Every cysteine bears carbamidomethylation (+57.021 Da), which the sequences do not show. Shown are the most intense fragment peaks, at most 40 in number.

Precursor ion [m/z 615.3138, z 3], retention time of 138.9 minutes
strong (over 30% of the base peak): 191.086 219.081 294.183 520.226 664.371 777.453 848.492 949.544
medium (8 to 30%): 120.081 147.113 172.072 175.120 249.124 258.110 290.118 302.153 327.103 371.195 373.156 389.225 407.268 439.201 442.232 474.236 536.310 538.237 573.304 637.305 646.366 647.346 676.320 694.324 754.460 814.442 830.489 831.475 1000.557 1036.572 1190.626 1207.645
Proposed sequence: M(+15.99)AATFVGNSTAIQELFK
Match confidence: secure
PTMs: oxidation on M1; Precursor mass error: +0.5 ppm; Cleavages seen: 14 of 16; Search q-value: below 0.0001; Neutral mass: 1842.920 Da
Annotated peaks: 777.453 y6 | 848.492 y7 | 664.371 y5 | 949.544 y8 | 219.081 b2 | 294.183 y2 | 520.226 b5-H2O | 191.086 a2 | 536.310 y4 | 538.237 b5 | 637.305 b6 | 647.346 y5-NH3 | 1036.572 y9 | 290.118 b3 | 407.268 y3 | 147.113 y1 | 371.195 internal IQE | 694.324 b7 | 120.081 imm(F) | 442.232 internal AIQE | 573.304 b6-CH4SO | 249.124 internal TF | 676.320 b7-H2O | 172.072 internal GN | 258.110 internal QE | 373.156 b4-H2O | 1207.645 y11 | 830.489 y7-H2O | 474.236 b5-CH4SO

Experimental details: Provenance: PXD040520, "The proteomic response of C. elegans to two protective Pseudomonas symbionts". The sample material stems from Caenorhabditis elegans. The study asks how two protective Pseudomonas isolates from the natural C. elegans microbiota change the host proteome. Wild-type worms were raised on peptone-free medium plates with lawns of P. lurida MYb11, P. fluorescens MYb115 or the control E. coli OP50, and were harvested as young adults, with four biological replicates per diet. Experimental condition: material: whole body; genotype: wild type; treatment: Pseudomonas lurida MYb11; time: 12 h post L4 (young adult); medium: peptone-free medium plates. The protease used was trypsin. MS2 spectra: HCD, acquired on Orbitrap Fusion Lumos.